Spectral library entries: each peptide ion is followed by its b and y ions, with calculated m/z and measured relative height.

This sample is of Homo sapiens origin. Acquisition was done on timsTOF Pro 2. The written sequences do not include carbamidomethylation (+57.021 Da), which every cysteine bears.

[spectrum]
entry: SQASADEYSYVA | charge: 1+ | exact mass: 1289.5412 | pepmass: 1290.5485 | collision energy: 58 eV
m/z, Abund, Annotation
287.135, 53, b3
439.219, 61, y4
445.204, 70, b5
560.231, 91, b6
602.282, 45, y5
689.274, 33, b7
731.325, 80, y6
846.352, 45, y7
852.337, 81, b8
917.389, 41, y8
939.369, 17, b9
1075.458, 100, y10
1102.432, 44, b10
1201.501, 33, b11
1203.516, 59, y11

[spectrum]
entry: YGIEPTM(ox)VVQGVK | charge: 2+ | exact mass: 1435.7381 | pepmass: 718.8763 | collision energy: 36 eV
m/z, Abund, Annotation
334.176, 15, b3
431.261, 100, y4
463.219, 25, b4
776.433, 10, y7
877.481, 39, y8
974.534, 10, y9
1103.577, 22, y10

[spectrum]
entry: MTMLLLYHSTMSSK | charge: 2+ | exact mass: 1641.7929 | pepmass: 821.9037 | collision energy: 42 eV
m/z, Abund, Annotation
233.095, 29, b2
234.145, 24, y2
321.177, 13, y3
364.136, 100, b3
452.217, 45, y4
477.220, 43, b4
553.265, 19, y5
590.304, 14, b5
640.297, 89, y6
703.388, 20, b6
777.356, 7, y7
940.419, 12, y8
1003.510, 7, b8
1053.503, 43, y9
1090.542, 6, b9
1166.587, 31, y10
1191.590, 18, b10
1279.672, 7, y11
1409.663, 13, b12
1410.712, 19, y12

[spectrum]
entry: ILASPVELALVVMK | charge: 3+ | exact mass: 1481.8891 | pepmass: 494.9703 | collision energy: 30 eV
m/z, Abund, Annotation
278.153, 68, y2
298.213, 55, b3
476.290, 10, y4
482.297, 35, b5
501.307, 45, y9^2
549.833, 100, y10^2
660.411, 55, y6
773.495, 22, y7
1001.606, 10, y9

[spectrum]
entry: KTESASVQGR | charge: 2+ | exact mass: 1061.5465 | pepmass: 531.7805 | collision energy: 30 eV
m/z, Abund, Annotation
459.267, 35, y4
517.262, 42, b5
546.299, 15, y5
617.337, 100, y6
704.369, 77, y7
833.411, 78, y8
934.459, 41, y9

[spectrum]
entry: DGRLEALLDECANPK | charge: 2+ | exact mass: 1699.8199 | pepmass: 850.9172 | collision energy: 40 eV
m/z, Abund, Annotation
571.283, 27, b5
589.276, 48, y5
718.319, 23, y6
868.489, 100, b8
1112.558, 23, b10
1457.669, 34, b13

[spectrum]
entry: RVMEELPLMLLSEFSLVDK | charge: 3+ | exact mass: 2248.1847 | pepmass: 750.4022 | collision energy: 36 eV
m/z, Abund, Annotation
262.140, 72, y2
323.155, 50, b5^2
361.208, 64, y3
379.697, 23, b6^2
387.217, 27, b3
428.223, 44, b7^2
474.292, 27, y4
484.765, 35, b8^2
516.260, 17, b4
519.279, 56, y9^2
550.286, 65, b9^2
561.324, 100, y5
606.828, 43, b10^2
641.342, 33, y11^2
645.302, 38, b5
706.886, 38, b12^2
708.393, 22, y6
746.410, 9, y13^2
758.387, 83, b6
837.435, 77, y7
855.439, 8, b7
924.467, 35, y8
968.523, 80, b8
1037.551, 58, y9
1099.564, 37, b9
1150.635, 20, y10
1212.648, 29, b10
1281.676, 21, y11
1325.732, 8, b11
1394.760, 37, y12
1491.813, 15, y13

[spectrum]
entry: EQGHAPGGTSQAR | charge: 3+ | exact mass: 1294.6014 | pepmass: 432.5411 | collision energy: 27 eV
m/z, Abund, Annotation
258.108, 16, b2
374.215, 30, y3
452.189, 12, b4
461.247, 100, y4
461.704, 43, b10^2
562.294, 33, y5
619.316, 5, y6
676.337, 21, y7
773.390, 56, y8
844.427, 17, y9

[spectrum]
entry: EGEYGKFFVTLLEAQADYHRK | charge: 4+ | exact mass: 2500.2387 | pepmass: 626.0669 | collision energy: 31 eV
m/z, Abund, Annotation
303.214, 48, y2
316.114, 38, b3
395.204, 75, y6^2
440.273, 48, y3
494.752, 100, y8^2
536.199, 48, b5
559.273, 61, y9^2
579.777, 66, b10^2
603.336, 39, y4
615.815, 60, y10^2
636.319, 30, b11^2
664.294, 31, b6
672.357, 76, y11^2
718.363, 95, y5
722.881, 74, y12^2
772.415, 78, y13^2
789.400, 64, y6
792.901, 43, b14^2
845.949, 59, y14^2
917.459, 26, y7
919.483, 13, y15^2
988.496, 54, y8
1057.499, 37, b9
1117.538, 36, y9
1158.547, 39, b10
1230.623, 49, y10
1444.754, 52, y12